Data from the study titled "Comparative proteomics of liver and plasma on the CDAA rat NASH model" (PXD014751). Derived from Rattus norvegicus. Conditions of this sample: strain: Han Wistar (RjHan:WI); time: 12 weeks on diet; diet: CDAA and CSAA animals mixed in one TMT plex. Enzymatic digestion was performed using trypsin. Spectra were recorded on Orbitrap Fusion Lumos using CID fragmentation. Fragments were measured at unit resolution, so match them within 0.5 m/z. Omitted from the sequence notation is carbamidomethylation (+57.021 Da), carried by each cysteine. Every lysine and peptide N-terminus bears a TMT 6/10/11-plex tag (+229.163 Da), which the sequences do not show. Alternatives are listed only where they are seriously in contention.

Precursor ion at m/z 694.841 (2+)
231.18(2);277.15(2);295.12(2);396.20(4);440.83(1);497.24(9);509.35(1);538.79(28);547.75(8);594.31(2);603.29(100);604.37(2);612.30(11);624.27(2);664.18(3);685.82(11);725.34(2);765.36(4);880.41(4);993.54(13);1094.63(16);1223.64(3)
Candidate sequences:
  DFTATDLTEF (99%)
Chemical formula: C60[13C]4H94N11[15N]O22
Theoretical neutral mass: 1387.6710 Da
Bond coverage: 6 of 9
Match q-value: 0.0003
From protein: 3-ketoacyl-CoA thiolase, mitochondrial (Acaa2, P13437)
Termini: one end was not made by the enzyme
Order not shown by the fragments: D1-A4
Fragment ions:
| m/z | ion |
|---|---|
| 1094.63 | b8 |
| 993.54 | b7 |
| 685.82 | prec-H2O++ |
| 765.36 | b5 |
| 396.20 | y3 |
| 880.41 | b6 |
| 1223.64 | b9 |
| 664.18 | b4 |
| 277.15 | y2-H2O |
| 624.27 | y5 |
| 295.12 | y2 |
| 725.34 | y6 |
| 509.35 | y4 |